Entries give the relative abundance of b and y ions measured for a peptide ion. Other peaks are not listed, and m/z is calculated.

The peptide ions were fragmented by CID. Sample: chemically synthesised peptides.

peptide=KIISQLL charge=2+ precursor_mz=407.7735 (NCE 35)
132.102 34 y1
245.186 16 y2
342.226 32 b6^2
355.270 9 b3
373.245 2 y3
442.302 3 b4
460.277 4 y4
570.361 17 b5
573.361 4 y5
683.445 100 b6
686.445 6 y6

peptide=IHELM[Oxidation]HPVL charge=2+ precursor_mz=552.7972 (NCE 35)
231.170 1 y2
233.145 1 y4^2
247.142 1 b4^2
251.150 35 b2
328.223 19 y3
363.204 1 y6^2
380.193 15 b3
389.189 4 b6^2
427.726 1 y7^2
437.716 6 b7^2
465.282 6 y4
487.250 100 b8^2
493.277 3 b4
496.255 58 y8^2
612.317 5 y5
640.312 6 b5
725.401 13 y6
777.371 32 b6
854.444 49 y7
874.424 1 b7
973.492 1 b8
991.503 1 y8

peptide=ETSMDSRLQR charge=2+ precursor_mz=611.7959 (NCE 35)
175.119 3 y1
231.098 1 b2
303.178 5 y2
318.130 1 b3
330.201 100 y5^2
387.714 4 y6^2
404.169 1 b7^2
416.262 13 y3
449.170 1 b4
453.235 3 y7^2
460.711 1 b8^2
496.751 14 y8^2
547.275 87 y9^2
564.197 6 b5
572.363 6 y4
651.229 1 b6
659.395 19 y5
774.422 2 y6
807.330 6 b7
905.462 1 y7
920.414 4 b8
992.494 1 y8
1048.473 20 b9
1093.542 2 y9

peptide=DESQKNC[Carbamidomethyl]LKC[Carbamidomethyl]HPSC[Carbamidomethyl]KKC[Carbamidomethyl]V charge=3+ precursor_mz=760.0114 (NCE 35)
245.077 7 b2
278.117 11 y2
332.109 1 b3
406.212 5 y3
439.715 18 y7^2
460.167 1 b4
488.214 3 b8^2
508.244 1 y8^2
534.307 8 y4
552.261 1 b9^2
588.260 11 y9^2
588.262 11 b5
632.276 1 b10^2
652.307 16 y10^2
700.806 63 b11^2
702.305 29 b6
749.332 3 b12^2
781.370 8 y6
788.864 10 y12^2
845.886 39 y13^2
862.336 2 b7
878.422 62 y7
909.933 36 y14^2
936.911 41 b15^2
973.963 3 y15^2
975.420 6 b8
1000.959 100 b16^2
1015.481 9 y8
1017.479 25 y16^2
1103.515 4 b9
1175.512 1 y9
1263.546 4 b10
1303.607 4 y10
1400.604 7 b11

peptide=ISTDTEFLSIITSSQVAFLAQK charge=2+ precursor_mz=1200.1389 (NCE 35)
346.208 1 y3
417.198 1 b4
459.293 5 y4
518.246 1 b5
590.322 1 y11^2
606.361 11 y5
647.288 6 b6
677.398 11 y6
703.406 1 y13^2
776.466 13 y7
794.357 11 b7
803.464 1 y15^2
876.998 2 y16^2
904.525 6 y8
907.441 6 b8
941.520 4 y17^2
991.557 17 y9
994.473 15 b9
1049.557 3 y19^2
1078.589 26 y10
1100.081 4 y20^2
1107.557 22 b10
1143.597 5 y21^2
1179.637 66 y11
1220.641 7 b11
1292.721 100 y12
1321.689 5 b12
1405.805 31 y13
1408.721 3 b13
1492.837 42 y14
1495.753 2 b14
1605.921 18 y15
1623.811 1 b15
1722.880 5 b16
1752.990 7 y16
1793.917 3 b17
1882.032 1 y17
1940.985 3 b18
1983.080 1 y18

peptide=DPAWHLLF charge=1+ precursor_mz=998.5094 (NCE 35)
279.170 1 y2
284.124 1 b3
392.254 1 y3
470.203 1 b4
529.313 8 y4
607.262 10 b5
715.393 11 y5
720.346 47 b6
786.430 7 y6
833.430 78 b7
883.482 100 y7

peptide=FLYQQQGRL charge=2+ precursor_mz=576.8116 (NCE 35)
237.145 1 y4^2
261.160 35 b2
288.203 6 y2
301.174 1 y5^2
345.224 35 y3
365.204 3 y6^2
424.223 15 b3
446.735 99 y7^2
473.283 35 y4
503.277 32 y8^2
511.264 69 b8^2
552.282 16 b4
601.342 58 y5
680.340 14 b5
729.400 54 y6
808.399 13 b6
865.420 3 b7
892.464 100 y7
1005.548 3 y8
1021.521 1 b8

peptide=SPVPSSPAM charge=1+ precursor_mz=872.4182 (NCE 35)
284.160 2 b3
318.148 11 y3
381.213 1 b4
405.180 8 y4
468.245 2 b5
492.212 1 y5
555.277 15 b6
589.265 100 y6
652.330 1 b7
688.333 11 y7
723.367 8 b8
785.386 1 y8

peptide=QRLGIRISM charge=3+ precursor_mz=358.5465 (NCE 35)
143.087 1 b2^2
150.058 28 y1
199.629 2 b3^2
228.140 4 b4^2
237.090 8 y2
284.682 17 b5^2
285.167 8 b2
310.183 4 y5^2
338.694 6 y6^2
350.174 35 y3
362.732 1 b6^2
395.236 2 y7^2
398.251 1 b3
419.275 16 b7^2
455.272 17 b4
462.791 100 b8^2
473.287 5 y8^2
506.276 24 y4
568.357 9 b5
619.360 2 y5
676.381 1 y6
789.465 1 y7

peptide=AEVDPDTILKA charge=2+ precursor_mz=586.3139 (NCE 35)
201.087 58 b2
218.150 46 y2
273.186 1 y5^2
300.155 20 b3
331.234 23 y3
379.226 10 y7^2
415.182 41 b4
436.740 7 y8^2
444.318 10 y4
486.274 91 y9^2
512.235 17 b5
545.366 8 y5
550.795 12 y10^2
627.262 2 b6
660.393 9 y6
728.310 8 b7
757.445 93 y7
841.394 28 b8
872.472 90 y8
954.478 83 b9
971.541 100 y9
1082.573 1 b10
1100.583 3 y10